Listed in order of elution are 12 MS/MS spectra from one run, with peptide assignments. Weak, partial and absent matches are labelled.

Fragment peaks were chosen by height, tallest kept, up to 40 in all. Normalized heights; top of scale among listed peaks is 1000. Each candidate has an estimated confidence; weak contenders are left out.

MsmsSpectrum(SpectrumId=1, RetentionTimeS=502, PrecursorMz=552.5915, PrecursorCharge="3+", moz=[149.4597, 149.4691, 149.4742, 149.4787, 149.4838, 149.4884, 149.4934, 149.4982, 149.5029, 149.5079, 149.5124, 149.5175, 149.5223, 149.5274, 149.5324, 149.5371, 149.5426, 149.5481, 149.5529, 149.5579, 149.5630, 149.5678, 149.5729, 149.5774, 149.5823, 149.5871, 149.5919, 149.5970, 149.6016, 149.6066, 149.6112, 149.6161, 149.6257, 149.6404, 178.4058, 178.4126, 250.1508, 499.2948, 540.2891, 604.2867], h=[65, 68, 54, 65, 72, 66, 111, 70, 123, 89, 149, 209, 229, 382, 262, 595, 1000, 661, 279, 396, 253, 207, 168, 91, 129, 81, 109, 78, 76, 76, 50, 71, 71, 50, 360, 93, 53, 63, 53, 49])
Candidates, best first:
- (+304.21)-GHM(+15.99)NYEGPGM(+15.99)AR [low, 60%]
- something else [low, 40%]
Peak labels:
499.2948 → b2
250.1508 → b2++
540.2891 → y6-CH4SO
604.2867 → y6

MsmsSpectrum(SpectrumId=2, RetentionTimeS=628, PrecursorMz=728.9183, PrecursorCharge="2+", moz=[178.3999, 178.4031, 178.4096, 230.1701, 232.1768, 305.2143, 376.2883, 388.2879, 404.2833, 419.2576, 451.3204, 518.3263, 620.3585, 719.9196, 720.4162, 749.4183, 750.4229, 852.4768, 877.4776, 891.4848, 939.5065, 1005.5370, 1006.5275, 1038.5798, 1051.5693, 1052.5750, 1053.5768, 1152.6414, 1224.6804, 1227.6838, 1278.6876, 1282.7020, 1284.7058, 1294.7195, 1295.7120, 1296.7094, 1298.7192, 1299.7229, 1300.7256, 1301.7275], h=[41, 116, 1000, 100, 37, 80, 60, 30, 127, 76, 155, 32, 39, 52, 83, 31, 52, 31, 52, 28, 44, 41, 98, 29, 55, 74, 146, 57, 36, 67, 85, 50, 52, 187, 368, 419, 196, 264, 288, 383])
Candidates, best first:
- (+304.21)-NVSGQTDK(+304.21) [fairly high, 90%]
PTMs: a TMTpro tag on the N-terminus and a TMTpro tag on K8
Monoisotopic mass: 1455.8179 Da
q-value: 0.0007
Source protein: Centrosomal protein of 170 kDa (CEP170, Q5SW79)
Peak labels:
451.3204 → y1
305.2143 → cleaved tag
419.2576 → b1
939.5065 → y6
518.3263 → b2
852.4768 → y5
1038.5798 → y7
891.4848 → b6

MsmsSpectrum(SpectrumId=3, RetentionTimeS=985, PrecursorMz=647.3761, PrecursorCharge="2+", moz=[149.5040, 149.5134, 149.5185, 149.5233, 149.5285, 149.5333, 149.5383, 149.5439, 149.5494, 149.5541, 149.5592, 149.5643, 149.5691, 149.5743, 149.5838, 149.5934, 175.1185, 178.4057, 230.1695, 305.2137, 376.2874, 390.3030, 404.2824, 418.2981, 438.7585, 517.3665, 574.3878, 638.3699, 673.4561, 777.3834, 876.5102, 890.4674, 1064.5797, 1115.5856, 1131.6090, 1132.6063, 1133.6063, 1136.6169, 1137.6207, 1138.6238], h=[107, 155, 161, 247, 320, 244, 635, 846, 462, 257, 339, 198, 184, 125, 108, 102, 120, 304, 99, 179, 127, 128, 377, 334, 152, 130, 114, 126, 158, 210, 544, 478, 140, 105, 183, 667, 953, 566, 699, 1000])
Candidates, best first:
- (+304.21)-VLGVSGSQSR [fairly high, 90%]
PTMs: a TMTpro tag on the N-terminus
Monoisotopic mass: 1292.7373 Da
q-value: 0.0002
Source protein: Cytosolic phospholipase A2 (PLA2G4A, P47712)
Peak labels:
890.4674 → y9
404.2824 → b1
777.3834 → y8
305.2137 → cleaved tag
673.4561 → b4
517.3665 → b2
376.2874 → a1
638.3699 → precursor-H2O++
175.1185 → y1
574.3878 → b3

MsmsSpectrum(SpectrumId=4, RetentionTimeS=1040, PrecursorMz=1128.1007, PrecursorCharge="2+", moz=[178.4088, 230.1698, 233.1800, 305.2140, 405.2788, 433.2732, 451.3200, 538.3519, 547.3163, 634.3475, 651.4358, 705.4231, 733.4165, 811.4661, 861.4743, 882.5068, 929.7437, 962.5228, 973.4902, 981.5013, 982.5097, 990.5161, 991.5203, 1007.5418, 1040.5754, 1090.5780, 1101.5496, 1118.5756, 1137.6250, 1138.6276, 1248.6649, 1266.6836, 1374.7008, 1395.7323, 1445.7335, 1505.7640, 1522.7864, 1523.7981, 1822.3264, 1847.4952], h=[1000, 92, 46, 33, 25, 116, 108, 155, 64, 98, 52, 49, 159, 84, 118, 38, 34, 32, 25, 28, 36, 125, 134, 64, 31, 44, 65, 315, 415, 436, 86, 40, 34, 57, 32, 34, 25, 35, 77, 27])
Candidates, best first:
- (+304.21)-QNSVQEQPGTAC(+57.02)LSK(+304.21) [high, 99%]
PTMs: a TMTpro tag on the N-terminus, carbamidomethylation on C12 and a TMTpro tag on K15
Monoisotopic mass: 2254.1873 Da
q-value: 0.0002
Source protein: Anillin (ANLN, Q9NQW6)
Peak labels:
1138.6276 → y8 isotope
1137.6250 → y8
1118.5756 → b7
733.4165 → b4
538.3519 → y2
991.5203 → b6 isotope
990.5161 → b6
861.4743 → b5
433.2732 → b1
451.3200 → y1
634.3475 → b3
1248.6649 → y9-NH3
811.4661 → y4
1101.5496 → b7-NH3
547.3163 → b2
651.4358 → y3
705.4231 → a4
1090.5780 → a7
882.5068 → y5
1523.7981 → y11 isotope
1505.7640 → y11-NH3
305.2140 → cleaved tag
962.5228 → a6
1040.5754 → y7
1522.7864 → y11
405.2788 → a1
973.4902 → b6-NH3

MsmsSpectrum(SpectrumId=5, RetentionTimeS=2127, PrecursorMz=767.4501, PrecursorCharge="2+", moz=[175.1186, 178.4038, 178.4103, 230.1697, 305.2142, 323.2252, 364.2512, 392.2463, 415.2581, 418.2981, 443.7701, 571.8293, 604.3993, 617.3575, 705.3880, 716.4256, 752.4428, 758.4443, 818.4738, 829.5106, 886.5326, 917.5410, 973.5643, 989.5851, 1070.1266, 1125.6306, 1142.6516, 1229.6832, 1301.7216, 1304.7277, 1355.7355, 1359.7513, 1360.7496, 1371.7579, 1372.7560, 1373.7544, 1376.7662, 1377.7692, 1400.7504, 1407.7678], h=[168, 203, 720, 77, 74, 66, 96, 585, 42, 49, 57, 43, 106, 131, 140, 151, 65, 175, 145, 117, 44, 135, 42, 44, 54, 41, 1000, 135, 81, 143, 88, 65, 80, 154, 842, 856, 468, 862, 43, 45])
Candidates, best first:
- (+304.21)-SPQVLGSSLSVR [high, 99%]
PTMs: a TMTpro tag on the N-terminus
Monoisotopic mass: 1532.8847 Da
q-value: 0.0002
Source protein: B-cell CLL/lymphoma 9-like protein (BCL9L, Q86UU0)
Peak labels:
1142.6516 → y11
392.2463 → b1
758.4443 → precursor-H2O++
175.1186 → y1
716.4256 → b4
818.4738 → y8
705.3880 → y7
917.5410 → y9
617.3575 → b3
829.5106 → b5
364.2512 → a1
305.2142 → cleaved tag
886.5326 → b6
571.8293 → y11++
973.5643 → b7
1125.6306 → y11-NH3

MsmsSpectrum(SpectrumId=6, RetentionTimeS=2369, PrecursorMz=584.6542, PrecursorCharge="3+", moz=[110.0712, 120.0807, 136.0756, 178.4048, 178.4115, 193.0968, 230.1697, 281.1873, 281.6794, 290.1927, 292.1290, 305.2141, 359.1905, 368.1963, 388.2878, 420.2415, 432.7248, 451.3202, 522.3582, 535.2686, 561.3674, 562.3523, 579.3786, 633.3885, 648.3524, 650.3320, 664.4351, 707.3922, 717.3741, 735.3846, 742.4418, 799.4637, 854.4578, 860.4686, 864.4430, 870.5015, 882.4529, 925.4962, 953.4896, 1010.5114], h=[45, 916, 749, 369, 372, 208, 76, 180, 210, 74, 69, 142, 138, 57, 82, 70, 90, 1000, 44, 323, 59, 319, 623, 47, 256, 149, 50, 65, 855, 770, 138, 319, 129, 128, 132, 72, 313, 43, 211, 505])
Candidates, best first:
- (+304.21)-DDLSFAGYQK(+304.21) [high, 99%]
PTMs: a TMTpro tag on the N-terminus and a TMTpro tag on K10
Monoisotopic mass: 1750.9387 Da
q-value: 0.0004
Source protein: Twinfilin-2 (TWF2, Q6IBS0)
Peak labels:
451.3202 → y1
120.0807 → immonium F
717.3741 → b4-H2O
735.3846 → b4
136.0756 → immonium Y
579.3786 → y2
1010.5114 → b7
535.2686 → b2
799.4637 → y4
562.3523 → y2-NH3
882.4529 → b5
648.3524 → b3
953.4896 → b6
281.6794 → y2-NH3++
305.2141 → cleaved tag
742.4418 → y3
864.4430 → b5-H2O
854.4578 → a5
290.1927 → y2++
870.5015 → y5
420.2415 → b1
292.1290 → YQ internal
707.3922 → a4
561.3674 → y2-H2O
925.4962 → a6

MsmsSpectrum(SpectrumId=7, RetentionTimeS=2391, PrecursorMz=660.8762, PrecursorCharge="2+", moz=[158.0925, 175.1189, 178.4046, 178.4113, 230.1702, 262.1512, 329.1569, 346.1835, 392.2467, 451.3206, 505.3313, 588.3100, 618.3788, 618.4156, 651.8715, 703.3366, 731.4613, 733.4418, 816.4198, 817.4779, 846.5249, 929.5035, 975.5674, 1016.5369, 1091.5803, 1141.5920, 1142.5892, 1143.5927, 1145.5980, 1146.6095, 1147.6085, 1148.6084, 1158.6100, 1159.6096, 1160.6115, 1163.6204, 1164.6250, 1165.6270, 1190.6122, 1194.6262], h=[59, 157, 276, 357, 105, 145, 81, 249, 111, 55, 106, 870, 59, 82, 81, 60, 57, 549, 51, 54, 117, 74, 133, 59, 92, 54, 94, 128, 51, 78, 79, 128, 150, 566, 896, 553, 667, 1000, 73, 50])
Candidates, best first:
- (+304.21)-SLLDLENGR [high, 99%]
PTMs: a TMTpro tag on the N-terminus
Monoisotopic mass: 1319.7370 Da
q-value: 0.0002
Source protein: Periplakin (PPL, O60437)
Peak labels:
588.3100 → y5
733.4418 → b4
346.1835 → y3
175.1189 → y1
975.5674 → b6
846.5249 → b5
392.2467 → b1
505.3313 → b2
618.4156 → b3
329.1569 → y3-NH3
651.8715 → precursor-H2O++
929.5035 → y8
703.3366 → y6
158.0925 → y1-NH3
816.4198 → y7

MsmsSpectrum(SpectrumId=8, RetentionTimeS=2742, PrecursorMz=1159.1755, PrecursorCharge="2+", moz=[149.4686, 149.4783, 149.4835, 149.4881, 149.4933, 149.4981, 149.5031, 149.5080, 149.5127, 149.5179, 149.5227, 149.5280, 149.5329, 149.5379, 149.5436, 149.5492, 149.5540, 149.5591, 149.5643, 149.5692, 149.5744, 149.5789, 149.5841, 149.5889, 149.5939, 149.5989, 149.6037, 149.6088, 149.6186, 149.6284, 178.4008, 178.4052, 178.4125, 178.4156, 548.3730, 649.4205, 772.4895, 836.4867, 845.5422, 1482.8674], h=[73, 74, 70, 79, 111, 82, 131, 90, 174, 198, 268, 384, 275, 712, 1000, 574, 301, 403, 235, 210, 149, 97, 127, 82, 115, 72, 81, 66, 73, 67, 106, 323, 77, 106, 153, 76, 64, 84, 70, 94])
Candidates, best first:
- (+304.21)-M(+15.99)VITAPPVTNQPVTPK(+304.21) [fairly high, 90%]
PTMs: a TMTpro tag on the N-terminus, oxidation on M1 and a TMTpro tag on K16
Monoisotopic mass: 2316.3372 Da
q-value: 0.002
Source protein: Transcription initiation factor TFIID subunit 8 (TAF8, Q7Z7C8)
Peak labels:
548.3730 → y2
836.4867 → b5
649.4205 → y3
845.5422 → y5
772.4895 → b5-CH4SO

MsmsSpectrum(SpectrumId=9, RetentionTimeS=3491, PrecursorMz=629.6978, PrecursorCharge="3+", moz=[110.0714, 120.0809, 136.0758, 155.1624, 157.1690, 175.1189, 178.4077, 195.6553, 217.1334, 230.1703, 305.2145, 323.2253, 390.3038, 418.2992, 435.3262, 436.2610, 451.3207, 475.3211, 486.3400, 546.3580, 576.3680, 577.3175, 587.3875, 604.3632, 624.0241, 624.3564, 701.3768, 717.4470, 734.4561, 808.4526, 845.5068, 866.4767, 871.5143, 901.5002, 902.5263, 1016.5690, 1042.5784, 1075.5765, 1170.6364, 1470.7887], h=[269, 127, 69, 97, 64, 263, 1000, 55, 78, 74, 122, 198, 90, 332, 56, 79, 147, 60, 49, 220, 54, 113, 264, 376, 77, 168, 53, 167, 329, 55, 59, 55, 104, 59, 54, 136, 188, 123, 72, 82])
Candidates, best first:
- (+304.21)-LGELQGNHFTVVLR [high, 99%]
PTMs: a TMTpro tag on the N-terminus
Monoisotopic mass: 1886.0699 Da
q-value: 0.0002
Source protein: Pseudouridylate synthase 7 homolog (PUS7, Q96PZ0)
Peak labels:
604.3632 → b3
418.2992 → b1
734.4561 → y6
110.0714 → immonium H
587.3875 → y5
175.1189 → y1
1042.5784 → y9
624.3564 → precursor-NH3+++ isotope
717.4470 → b4
1016.5690 → b7
120.0809 → immonium F
305.2145 → cleaved tag
577.3175 → b8++
871.5143 → y7
390.3038 → a1
436.2610 → y7++
624.0241 → precursor-NH3+++
1170.6364 → y10
475.3211 → b2
845.5068 → b5
902.5263 → b6
576.3680 → a3
701.3768 → b10++
486.3400 → y4

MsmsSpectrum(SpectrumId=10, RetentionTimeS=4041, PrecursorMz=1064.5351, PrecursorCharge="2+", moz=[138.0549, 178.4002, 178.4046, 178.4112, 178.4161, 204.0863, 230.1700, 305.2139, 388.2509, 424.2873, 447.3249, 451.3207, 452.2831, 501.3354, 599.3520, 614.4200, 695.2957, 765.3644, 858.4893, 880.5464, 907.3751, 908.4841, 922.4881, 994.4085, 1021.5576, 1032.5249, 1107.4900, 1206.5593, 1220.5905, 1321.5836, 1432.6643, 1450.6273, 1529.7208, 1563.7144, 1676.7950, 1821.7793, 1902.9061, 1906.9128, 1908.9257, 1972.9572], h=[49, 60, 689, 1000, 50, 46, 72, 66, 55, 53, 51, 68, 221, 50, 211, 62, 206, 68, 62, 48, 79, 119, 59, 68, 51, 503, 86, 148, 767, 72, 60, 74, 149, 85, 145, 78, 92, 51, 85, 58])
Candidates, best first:
- (+304.21)-FFPPDPGQLQEEYTR [fairly high, 90%]
PTMs: a TMTpro tag on the N-terminus
Monoisotopic mass: 2127.0598 Da
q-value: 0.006
Source protein: FERM, ARHGEF and pleckstrin domain-containing protein 2 (FARP2, O94887)
Peak labels:
1220.5905 → y10
452.2831 → b1
599.3520 → b2
1529.7208 → y13
1676.7950 → y14
908.4841 → b5
765.3644 → y13++
305.2139 → cleaved tag
1432.6643 → y12
424.2873 → a1
Likely also present: (+304.21)-M(+15.99)IIEDVLSPDTC(+57.02)VC(+57.02)R/2 at m/z 1064.52, with y5 695.2957, y7 907.3751, b5 922.4881, y8 994.4085, b6 1021.5576, y9 1107.4900, y10 1206.5593, y11 1321.5836, y12 1450.6273, y13 1563.7144

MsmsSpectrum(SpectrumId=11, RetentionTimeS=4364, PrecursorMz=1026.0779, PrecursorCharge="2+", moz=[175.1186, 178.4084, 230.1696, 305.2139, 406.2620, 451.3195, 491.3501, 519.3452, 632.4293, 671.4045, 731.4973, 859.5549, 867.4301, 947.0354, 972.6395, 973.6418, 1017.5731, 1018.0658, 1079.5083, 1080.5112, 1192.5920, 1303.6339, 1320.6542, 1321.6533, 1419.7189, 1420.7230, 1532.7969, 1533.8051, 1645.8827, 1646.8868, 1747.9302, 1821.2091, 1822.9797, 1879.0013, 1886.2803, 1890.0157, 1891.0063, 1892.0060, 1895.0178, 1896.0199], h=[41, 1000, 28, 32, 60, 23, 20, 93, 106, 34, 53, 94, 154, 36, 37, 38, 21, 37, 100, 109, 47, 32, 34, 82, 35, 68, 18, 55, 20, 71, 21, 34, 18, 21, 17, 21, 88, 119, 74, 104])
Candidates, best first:
- (+304.21)-TLLVQLPDSNYNTLR [high, 99%]
PTMs: a TMTpro tag on the N-terminus
Monoisotopic mass: 2050.1383 Da
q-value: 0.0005
Source protein: GEM-interacting protein (GMIP, Q9P107)
Peak labels:
867.4301 → y7
1080.5112 → y9 isotope
632.4293 → b3
1079.5083 → y9
859.5549 → b5
519.3452 → b2
406.2620 → b1
731.4973 → b4
1192.5920 → y10
175.1186 → y1
973.6418 → b6 isotope
972.6395 → b6
1419.7189 → y12
1320.6542 → y11
1303.6339 → y11-NH3
305.2139 → cleaved tag
491.3501 → a2
1645.8827 → y14
1532.7969 → y13

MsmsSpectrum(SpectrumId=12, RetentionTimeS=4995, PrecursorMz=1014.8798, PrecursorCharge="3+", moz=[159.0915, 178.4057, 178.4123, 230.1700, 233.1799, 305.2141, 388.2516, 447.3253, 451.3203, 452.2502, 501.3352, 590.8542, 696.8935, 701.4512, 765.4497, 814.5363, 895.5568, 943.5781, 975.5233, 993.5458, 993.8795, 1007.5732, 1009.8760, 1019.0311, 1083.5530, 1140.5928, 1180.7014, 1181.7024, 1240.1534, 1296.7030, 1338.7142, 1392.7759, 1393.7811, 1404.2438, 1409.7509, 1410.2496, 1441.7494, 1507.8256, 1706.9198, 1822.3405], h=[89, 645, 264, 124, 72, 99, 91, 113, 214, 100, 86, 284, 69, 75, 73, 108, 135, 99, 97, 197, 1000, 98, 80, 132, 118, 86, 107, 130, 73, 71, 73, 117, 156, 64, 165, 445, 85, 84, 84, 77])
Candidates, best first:
- (+304.21)-M(+15.99)ISLIESGWAQNPDERPSFLK(+304.21) [fairly high, 90%]
PTMs: a TMTpro tag on the N-terminus, oxidation on M1 and a TMTpro tag on K21
Monoisotopic mass: 3041.6141 Da
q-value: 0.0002
Source protein: Receptor-interacting serine/threonine-protein kinase 2 (RIPK2, O43353)
Peak labels:
590.8542 → y7++
451.3203 → y1
993.5458 → precursor-CH4SO+++
1393.7811 → y9 isotope
895.5568 → y5
1181.7024 → y7 isotope
1392.7759 → y9
814.5363 → b5-CH4SO
1180.7014 → y7
452.2502 → b1
943.5781 → b6-CH4SO
305.2141 → cleaved tag
1007.5732 → b6
159.0915 → immonium W
501.3352 → b2-CH4SO
701.4512 → b4-CH4SO
765.4497 → b4
696.8935 → y9++

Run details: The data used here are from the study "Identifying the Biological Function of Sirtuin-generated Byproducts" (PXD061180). Derived from Homo sapiens. Proteins were subjected to digestion with trypsin. These are HCD spectra acquired on Orbitrap Fusion Lumos.